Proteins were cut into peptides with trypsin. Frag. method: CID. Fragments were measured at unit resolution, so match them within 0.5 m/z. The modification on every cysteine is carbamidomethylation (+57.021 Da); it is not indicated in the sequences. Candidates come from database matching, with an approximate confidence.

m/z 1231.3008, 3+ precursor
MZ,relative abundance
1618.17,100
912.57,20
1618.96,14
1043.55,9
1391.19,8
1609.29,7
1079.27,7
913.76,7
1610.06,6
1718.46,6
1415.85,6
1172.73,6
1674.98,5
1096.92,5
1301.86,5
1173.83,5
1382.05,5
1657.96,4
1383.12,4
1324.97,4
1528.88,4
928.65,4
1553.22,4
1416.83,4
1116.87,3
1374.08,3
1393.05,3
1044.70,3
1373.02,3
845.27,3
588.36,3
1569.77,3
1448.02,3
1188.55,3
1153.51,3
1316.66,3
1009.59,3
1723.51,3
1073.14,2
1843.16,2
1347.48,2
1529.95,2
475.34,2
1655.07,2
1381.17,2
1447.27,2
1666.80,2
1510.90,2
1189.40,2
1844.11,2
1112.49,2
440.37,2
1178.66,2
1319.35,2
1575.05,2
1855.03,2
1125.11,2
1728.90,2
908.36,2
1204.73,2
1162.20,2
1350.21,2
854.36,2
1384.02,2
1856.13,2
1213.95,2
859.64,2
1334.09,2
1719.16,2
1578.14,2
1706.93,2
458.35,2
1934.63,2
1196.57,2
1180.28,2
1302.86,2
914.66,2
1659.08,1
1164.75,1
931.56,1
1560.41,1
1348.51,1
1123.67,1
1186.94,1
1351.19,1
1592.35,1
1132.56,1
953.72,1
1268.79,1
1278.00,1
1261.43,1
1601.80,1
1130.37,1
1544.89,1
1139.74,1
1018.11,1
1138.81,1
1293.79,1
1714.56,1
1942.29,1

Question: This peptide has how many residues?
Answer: Length: 34 residues.

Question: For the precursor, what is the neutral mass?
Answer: A neutral mass of 3690.881 Da follows from (m/z − 1.00728) × 3.

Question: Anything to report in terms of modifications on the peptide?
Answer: No, nothing to report.

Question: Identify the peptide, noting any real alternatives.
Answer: TGVSLPEDEAGFIALHIVNAELNEEMPNIINITK, 0.99

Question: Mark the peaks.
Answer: 475.34 is y4, 588.36 is y5, 912.57 is y8, 1043.55 is y9, 1172.73 is y10, 1301.86 is y11, 1415.85 is y12, 1528.88 is y13, 1657.96 is y14, 1843.16 is y16, 1096.92 is y19++, 1153.51 is y20++, 1347.48 is y24++, 1447.27 is y26++, 1618.17 is y29++, 1116.87 is y30+++, 928.65 is b9, 1316.66 is b13, 1510.90 is y13-H2O, 913.76 is y8 M+1, 1044.70 is y9 M+1, 1173.83 is y10 M+1, 1302.86 is y11 M+1, 1416.83 is y12 M+1, 1529.95 is y13 M+1, 1659.08 is y14 M+1, 1844.11 is y16 M+1

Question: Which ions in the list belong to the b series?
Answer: b9 and b13.